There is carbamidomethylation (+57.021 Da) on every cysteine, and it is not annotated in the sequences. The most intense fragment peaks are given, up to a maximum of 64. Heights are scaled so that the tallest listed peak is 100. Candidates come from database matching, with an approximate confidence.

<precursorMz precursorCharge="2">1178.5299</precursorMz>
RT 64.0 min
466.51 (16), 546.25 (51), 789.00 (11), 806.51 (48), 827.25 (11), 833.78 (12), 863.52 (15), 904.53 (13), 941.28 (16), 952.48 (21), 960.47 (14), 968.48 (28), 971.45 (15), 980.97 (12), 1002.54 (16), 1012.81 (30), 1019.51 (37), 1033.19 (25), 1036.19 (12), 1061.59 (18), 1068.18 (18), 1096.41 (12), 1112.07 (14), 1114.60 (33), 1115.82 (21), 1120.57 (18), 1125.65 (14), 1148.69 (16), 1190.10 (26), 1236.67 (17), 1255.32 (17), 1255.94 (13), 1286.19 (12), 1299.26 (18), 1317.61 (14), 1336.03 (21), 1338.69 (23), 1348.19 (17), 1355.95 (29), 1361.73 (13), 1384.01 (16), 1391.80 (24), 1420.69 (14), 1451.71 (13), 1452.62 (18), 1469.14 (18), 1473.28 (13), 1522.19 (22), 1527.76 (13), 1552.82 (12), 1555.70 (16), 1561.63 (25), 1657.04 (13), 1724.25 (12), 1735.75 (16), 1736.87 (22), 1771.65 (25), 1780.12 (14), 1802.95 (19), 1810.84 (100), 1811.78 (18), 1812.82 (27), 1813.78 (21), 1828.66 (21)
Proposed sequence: (+27.99)-GRPGPQPWCATTPNFDQDQR
Chance of being right: 30%
Runners-up: none close
Precursor neutral mass: 2355.045 Da
Ion assignments:
mz,ion
546.25,y4
1019.51,y8
1120.57,y9 +T
1452.62,y12 +CAT
1735.75,y14 +PW
980.97,y16^2 +PQ
904.53,b8
1236.67,b11 +CAT
1810.84,b16
1002.54,y8-NH3
1811.78,b16 M+1

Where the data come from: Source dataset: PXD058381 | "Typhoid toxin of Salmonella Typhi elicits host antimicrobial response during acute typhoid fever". The sample was obtained from Homo sapiens. Sample details: material: blood plasma, immunodepleted of 14 abundant proteins. Digestion was done with trypsin. Fragmentation: CID; instrument: LTQ Orbitrap Elite. Expect fragment mass errors of up to 0.5 m/z.